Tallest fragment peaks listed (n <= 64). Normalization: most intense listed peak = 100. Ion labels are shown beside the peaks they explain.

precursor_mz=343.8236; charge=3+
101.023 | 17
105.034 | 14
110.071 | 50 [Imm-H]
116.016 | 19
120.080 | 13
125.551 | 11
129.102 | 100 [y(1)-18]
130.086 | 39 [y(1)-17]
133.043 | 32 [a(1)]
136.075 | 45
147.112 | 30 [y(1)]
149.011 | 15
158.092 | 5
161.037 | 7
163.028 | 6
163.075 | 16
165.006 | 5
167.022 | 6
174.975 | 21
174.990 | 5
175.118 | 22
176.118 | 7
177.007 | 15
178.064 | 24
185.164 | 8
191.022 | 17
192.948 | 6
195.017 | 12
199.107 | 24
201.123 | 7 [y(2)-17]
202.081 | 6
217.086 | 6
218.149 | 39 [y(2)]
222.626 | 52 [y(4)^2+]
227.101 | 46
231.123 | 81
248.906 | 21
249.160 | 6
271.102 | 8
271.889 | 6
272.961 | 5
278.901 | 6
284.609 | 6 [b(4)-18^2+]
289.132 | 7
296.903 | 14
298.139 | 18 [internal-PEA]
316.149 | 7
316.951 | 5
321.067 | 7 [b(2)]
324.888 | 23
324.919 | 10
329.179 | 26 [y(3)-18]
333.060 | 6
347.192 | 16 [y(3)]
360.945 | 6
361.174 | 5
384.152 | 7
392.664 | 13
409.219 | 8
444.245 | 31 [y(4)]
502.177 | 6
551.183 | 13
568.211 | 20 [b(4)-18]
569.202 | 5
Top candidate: C(cam)C(cam)KHPEAK
Estimated confidence: firm
Alternative assignments: nothing close
Modifications: carbamidomethylation on C1 and carbamidomethylation on C2; Chemical formula: C41H68N14O13S2; Bonds covered: 5 of 7; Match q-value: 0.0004; From protein: Albumin (ALB, P02768); Location: 461-468; Protein's organism: Homo sapiens; Neutral mass: 1028.449 Da

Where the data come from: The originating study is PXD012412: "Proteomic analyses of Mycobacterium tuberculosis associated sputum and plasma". Species listed for the study: Mycobacterium tuberculosis and Homo sapiens. The sample: material: blood plasma; extract: FASP tryptic digest. Protease used: trypsin. Instrument used: Q Exactive. Fragmentation used: HCD.